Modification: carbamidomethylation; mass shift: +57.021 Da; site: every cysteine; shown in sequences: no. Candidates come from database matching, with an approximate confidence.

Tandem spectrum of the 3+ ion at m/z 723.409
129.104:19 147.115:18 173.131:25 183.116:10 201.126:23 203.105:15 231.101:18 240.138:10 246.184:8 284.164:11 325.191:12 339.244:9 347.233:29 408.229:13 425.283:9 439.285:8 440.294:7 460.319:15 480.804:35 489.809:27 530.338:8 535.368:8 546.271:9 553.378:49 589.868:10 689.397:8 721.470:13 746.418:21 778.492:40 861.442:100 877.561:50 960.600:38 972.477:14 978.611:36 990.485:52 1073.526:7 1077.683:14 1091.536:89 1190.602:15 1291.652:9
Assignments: y8+ at 861.442 | y10+ at 1091.536 | y9+ at 990.485 | b9+ at 877.561 | b5+ at 553.378 | b8+ at 778.492 | b10-H2O+ at 960.600 | b10+ at 978.611 | b10-H2O++ at 480.804 | y3+ at 347.233 | b10++ at 489.809 | internal-VT-CO at 173.131 | internal-VT at 201.126 | y7+ at 746.418 | y1-H2O+ at 129.104 | y1+ at 147.115 | internal-TE at 231.101 | y11+ at 1190.602 | y4+ at 460.319 | internal-TE-CO at 203.105 | b11+ at 1077.683 | y9-H2O+ at 972.477 | b7+ at 721.470 | internal-PAGV at 325.191 | internal-VT-H2O at 183.116 | b12++ at 589.868 | y10++ at 546.271 | b3+ at 339.244 | y12+ at 1291.652 | internal-PITI at 425.283 | b5-H2O+ at 535.368 | b11-H2O++ at 530.338 | y2+ at 246.184 | y6+ at 689.397 | b9++ at 439.285 | b4+ at 440.294 | y10-H2O+ at 1073.526
Rank 1: KPITIPAGVTVTEN[Deamidated]GNDITVK 99%
Mods: deamidation on N14
Calculated monoisotopic mass: 2167.1736 Da
Matched intensity: 96%
Bonds covered: 16 of 20
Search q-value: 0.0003
Taxon: Carnobacterium divergens
Neutral mass: 2167.205 Da
Residues whose order the peaks leave open: K1-I3, P6-A7, N16-D17

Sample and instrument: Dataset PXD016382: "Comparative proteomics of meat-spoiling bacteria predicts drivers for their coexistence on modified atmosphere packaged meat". Sample details: material: bacterial cells; medium: meat simulation medium; time: exponential growth phase. enzyme=trypsin. For these measurements the instrument was Q Exactive HF-X and fragmentation was done by HCD.